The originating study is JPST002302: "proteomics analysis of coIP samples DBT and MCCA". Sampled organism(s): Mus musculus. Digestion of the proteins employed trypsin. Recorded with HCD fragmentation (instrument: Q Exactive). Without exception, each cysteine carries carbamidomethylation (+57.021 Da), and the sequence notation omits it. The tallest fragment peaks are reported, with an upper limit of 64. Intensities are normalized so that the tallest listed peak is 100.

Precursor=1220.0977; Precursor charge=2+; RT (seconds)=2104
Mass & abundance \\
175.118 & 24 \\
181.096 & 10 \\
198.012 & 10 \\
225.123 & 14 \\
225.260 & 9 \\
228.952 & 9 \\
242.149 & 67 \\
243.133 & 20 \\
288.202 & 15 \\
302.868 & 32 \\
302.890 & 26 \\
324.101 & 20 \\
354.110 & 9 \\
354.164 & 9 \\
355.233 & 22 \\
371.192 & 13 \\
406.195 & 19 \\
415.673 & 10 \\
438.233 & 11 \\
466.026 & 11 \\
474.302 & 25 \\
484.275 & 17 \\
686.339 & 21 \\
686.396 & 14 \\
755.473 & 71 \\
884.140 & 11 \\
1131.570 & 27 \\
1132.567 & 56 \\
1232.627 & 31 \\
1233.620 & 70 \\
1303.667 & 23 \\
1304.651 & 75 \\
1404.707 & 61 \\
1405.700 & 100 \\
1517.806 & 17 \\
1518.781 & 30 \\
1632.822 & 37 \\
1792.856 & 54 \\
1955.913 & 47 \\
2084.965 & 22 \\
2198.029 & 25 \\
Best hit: LQLEYCN[Deamidated]LTATSCEPLASVLR (confidence 50%)
Assigned peaks:
175.118: y1
288.202: y2
474.302: y4
755.473: y7
1131.570: y10
1232.627: y11
1303.667: y12
1404.707: y13
1517.806: y14
1632.822: y15
1792.856: y16
1955.913: y17
2084.965: y18
2198.029: y19
242.149: b2
355.233: b3
484.275: b4
225.123: b2-NH3
243.133: LE internal
324.101: YC internal
371.192: QLE internal
406.195: LEY internal
1405.700: y13 13C